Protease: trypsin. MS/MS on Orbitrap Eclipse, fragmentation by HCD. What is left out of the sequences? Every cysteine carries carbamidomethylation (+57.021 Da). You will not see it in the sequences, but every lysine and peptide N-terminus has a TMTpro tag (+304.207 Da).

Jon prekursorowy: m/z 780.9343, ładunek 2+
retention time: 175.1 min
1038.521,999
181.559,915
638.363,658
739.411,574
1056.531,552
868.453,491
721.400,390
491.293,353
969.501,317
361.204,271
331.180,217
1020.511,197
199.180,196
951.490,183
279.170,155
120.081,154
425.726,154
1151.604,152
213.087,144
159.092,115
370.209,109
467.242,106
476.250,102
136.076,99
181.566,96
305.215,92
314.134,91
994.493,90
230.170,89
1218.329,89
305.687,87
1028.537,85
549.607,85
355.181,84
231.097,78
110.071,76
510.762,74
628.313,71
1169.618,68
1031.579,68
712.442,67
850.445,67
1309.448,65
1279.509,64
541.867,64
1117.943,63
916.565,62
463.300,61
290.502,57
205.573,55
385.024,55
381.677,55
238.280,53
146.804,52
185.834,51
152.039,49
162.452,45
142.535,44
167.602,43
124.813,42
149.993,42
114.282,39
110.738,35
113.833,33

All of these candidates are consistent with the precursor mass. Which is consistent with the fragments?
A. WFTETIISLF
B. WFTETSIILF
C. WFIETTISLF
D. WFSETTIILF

Chosen: B (WFTETSIILF). Count of matched b and y ions: 6 for A, 8 for B, 3 for C and 5 for D.

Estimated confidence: 99%
Annotation:
120.081 → immonium F
159.092 → immonium W
213.087 → int(TE-H2O)
231.097 → int(TE)
279.170 → y2
305.215 → whole tag
463.300 → a1
491.293 → b1
638.363 → b2
721.400 → b3-H2O
739.411 → b3
850.445 → b4-H2O
868.453 → b4
951.490 → b5-H2O
969.501 → b5
1028.537 → a6
1038.521 → b6-H2O
1056.531 → b6
1151.604 → b7-H2O
1169.618 → b7